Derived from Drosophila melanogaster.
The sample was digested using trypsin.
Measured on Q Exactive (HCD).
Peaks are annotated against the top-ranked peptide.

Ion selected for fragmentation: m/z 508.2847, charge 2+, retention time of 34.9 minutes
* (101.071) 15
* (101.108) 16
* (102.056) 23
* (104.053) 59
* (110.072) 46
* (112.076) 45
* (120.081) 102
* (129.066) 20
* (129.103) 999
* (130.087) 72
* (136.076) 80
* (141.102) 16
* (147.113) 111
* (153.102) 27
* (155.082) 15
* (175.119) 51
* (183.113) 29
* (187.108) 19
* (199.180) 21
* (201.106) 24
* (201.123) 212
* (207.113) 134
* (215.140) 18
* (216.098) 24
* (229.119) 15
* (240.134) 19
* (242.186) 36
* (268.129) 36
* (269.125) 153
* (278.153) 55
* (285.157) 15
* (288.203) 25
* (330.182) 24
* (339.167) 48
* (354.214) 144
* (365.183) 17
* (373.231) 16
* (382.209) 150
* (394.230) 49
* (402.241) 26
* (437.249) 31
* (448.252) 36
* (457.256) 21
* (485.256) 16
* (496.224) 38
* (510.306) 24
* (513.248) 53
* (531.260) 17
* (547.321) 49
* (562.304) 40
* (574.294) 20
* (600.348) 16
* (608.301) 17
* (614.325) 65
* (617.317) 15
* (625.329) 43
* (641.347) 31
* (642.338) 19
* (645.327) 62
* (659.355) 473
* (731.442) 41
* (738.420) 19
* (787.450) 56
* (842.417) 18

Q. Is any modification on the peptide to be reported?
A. None.

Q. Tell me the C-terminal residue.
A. That is lysine (K).

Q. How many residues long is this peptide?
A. Residues: 9.

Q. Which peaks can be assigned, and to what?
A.
147.113 → y1 +K
278.153 → y2 +M
562.304 → y5 +GNI
659.355 → y6 +P
330.182 → y6^2
787.450 → y7 +K
394.230 → y7^2
229.119 → b2 +DL
625.329 → b6
738.420 → b7 +I
129.103 → y1-H2O
130.087 → y1-NH3
608.301 → b6-NH3
201.123 → a2
269.125 → int. PGN
285.157 → int. GNI
382.209 → int. PGNI
513.248 → int. PGNIM
101.108 → immonium K
104.053 → immonium M

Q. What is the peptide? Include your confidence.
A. DLKPGNIMK, secure